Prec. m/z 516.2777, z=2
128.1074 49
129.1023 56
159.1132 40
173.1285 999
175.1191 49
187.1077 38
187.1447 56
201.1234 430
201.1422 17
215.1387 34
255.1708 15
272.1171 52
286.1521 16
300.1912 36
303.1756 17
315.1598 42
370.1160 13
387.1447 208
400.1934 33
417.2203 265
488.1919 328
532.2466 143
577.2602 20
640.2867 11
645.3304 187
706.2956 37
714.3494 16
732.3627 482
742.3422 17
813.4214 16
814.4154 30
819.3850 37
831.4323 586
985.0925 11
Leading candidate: TVVSLDNQR
Match confidence: secure
Close rivals: -
Modifications: none
Theoretical neutral mass: 1030.5407 Da
Precursor mass error: +0.1 ppm
Explained intensity: 76%
Backbone bonds with an ion: 7 of 8
Source protein: Methionine aminopeptidase 1D, mitochondrial (METAP1D, Q6UB28)
Species: Homo sapiens
Peak identities:
159.1132: int VS-CO
173.1285: a2
175.1191: y1
187.1077: int VS
201.1234: b2
286.1521: y2-NH3
300.1912: b3
303.1756: y2
400.1934: y3-NH3
417.2203: y3
532.2466: y4
645.3304: y5
714.3494: y6-H2O
732.3627: y6
813.4214: y7-H2O
831.4323: y7

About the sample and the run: The sample originates from Homo sapiens. These are HCD spectra.